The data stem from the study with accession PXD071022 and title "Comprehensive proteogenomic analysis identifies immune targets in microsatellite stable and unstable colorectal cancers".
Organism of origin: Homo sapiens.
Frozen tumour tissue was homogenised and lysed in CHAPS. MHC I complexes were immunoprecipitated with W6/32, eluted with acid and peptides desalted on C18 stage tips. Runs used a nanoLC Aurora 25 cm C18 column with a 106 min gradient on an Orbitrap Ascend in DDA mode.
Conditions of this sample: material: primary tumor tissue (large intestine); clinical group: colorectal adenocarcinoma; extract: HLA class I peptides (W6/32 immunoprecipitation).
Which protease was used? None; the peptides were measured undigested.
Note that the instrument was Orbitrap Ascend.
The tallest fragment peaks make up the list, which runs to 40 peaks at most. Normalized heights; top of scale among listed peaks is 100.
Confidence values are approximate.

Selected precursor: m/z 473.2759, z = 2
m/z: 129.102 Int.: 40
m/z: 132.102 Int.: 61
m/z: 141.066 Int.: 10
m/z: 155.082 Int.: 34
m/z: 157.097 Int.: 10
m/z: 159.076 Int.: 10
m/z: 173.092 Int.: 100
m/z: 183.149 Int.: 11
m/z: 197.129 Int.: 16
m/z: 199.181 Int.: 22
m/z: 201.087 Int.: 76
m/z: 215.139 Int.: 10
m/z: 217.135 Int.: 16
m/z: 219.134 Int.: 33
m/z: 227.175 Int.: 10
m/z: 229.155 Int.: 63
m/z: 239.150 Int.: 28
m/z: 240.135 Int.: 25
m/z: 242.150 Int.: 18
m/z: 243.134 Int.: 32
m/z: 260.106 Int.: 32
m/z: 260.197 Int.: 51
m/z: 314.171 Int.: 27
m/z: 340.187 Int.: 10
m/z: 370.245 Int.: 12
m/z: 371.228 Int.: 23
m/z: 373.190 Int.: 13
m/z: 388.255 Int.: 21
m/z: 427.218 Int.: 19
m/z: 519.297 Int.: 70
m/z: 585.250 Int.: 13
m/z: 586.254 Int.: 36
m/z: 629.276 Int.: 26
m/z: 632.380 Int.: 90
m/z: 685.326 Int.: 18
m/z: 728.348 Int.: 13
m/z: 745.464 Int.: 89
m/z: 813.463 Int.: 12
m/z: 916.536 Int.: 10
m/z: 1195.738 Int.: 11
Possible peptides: {"AEILMQKL": "very high, 99%"}
PTMs: none
Mass error: +0.8 ppm
Explained intensity: 60%
Cleavages seen: 6 of 7
Protein: E3 ubiquitin-protein ligase TRIP12 (TRIP12, Q14669)
Measured neutral mass: 944.537 Da
Order not shown by the fragments: A1-E2
Identified fragments:
m/z: 129.102 Int.: 40 unknown
m/z: 132.102 Int.: 61 y1
m/z: 141.066 Int.: 10 unknown
m/z: 155.082 Int.: 34 unknown
m/z: 157.097 Int.: 10 unknown
m/z: 159.076 Int.: 10 unknown
m/z: 173.092 Int.: 100 a2
m/z: 183.149 Int.: 11 unknown
m/z: 197.129 Int.: 16 unknown
m/z: 199.181 Int.: 22 IL-CO internal
m/z: 201.087 Int.: 76 b2
m/z: 215.139 Int.: 10 EI-CO internal
m/z: 217.135 Int.: 16 unknown
m/z: 219.134 Int.: 33 unknown
m/z: 227.175 Int.: 10 IL internal
m/z: 229.155 Int.: 63 unknown
m/z: 239.150 Int.: 28 unknown
m/z: 240.135 Int.: 25 unknown
m/z: 242.150 Int.: 18 unknown
m/z: 243.134 Int.: 32 EI internal
m/z: 260.106 Int.: 32 MQ internal
m/z: 260.197 Int.: 51 y2
m/z: 314.171 Int.: 27 b3
m/z: 340.187 Int.: 10 unknown
m/z: 370.245 Int.: 12 y3-H2O
m/z: 371.228 Int.: 23 y3-NH3
m/z: 373.190 Int.: 13 LMQ internal
m/z: 388.255 Int.: 21 y3
m/z: 427.218 Int.: 19 unknown
m/z: 519.297 Int.: 70 y4
m/z: 585.250 Int.: 13 unknown
m/z: 586.254 Int.: 36 unknown
m/z: 629.276 Int.: 26 unknown
m/z: 632.380 Int.: 90 y5
m/z: 685.326 Int.: 18 unknown
m/z: 728.348 Int.: 13 unknown
m/z: 745.464 Int.: 89 y6
m/z: 813.463 Int.: 12 unknown
m/z: 916.536 Int.: 10 unknown
m/z: 1195.738 Int.: 11 unknown